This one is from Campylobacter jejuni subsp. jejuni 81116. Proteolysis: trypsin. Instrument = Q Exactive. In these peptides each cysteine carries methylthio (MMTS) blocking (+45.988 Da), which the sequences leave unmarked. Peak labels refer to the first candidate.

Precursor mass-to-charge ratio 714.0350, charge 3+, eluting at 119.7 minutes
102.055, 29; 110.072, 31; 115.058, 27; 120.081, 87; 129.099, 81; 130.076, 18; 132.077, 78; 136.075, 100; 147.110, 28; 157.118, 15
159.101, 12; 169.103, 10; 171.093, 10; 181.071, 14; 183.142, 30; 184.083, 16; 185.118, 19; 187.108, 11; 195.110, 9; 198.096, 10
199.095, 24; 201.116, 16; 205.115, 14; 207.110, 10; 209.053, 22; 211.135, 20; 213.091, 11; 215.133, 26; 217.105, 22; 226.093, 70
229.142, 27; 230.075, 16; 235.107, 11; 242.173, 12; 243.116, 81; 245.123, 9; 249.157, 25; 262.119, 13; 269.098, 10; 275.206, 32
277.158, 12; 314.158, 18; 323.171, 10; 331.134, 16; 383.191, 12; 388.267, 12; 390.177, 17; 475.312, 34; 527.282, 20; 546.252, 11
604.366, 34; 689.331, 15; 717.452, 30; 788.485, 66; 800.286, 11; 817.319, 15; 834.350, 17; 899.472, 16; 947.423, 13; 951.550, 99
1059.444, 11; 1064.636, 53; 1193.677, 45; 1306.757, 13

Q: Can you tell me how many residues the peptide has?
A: 18 amino acid residues.

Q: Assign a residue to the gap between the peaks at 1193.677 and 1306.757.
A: The spacing of 113.080 matches leucine or isoleucine (L/I), whose residue mass is 113.084.

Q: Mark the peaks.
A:
| m/z | ion |
|---|---|
| 147.110 | y1 |
| 275.206 | y2 |
| 604.366 | y5 |
| 717.452 | y6 |
| 788.485 | y7 |
| 951.550 | y8 |
| 1064.636 | y9 |
| 1193.677 | y10 |
| 1306.757 | y11 |
| 390.177 | b3 |
| 834.350 | b7 |
| 947.423 | b8 |
| 817.319 | b7-NH3 |
| 1059.444 | b9-NH3 |
| 102.055 | imm(E) |
| 120.081 | imm(F) |
| 136.075 | imm(Y) |

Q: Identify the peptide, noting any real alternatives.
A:
  NQFNTDNLEIYAIESIKK, highly likely, 95%

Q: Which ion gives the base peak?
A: The identity of the m/z 136.075 peak is imm(Y): the immonium ion of tyrosine.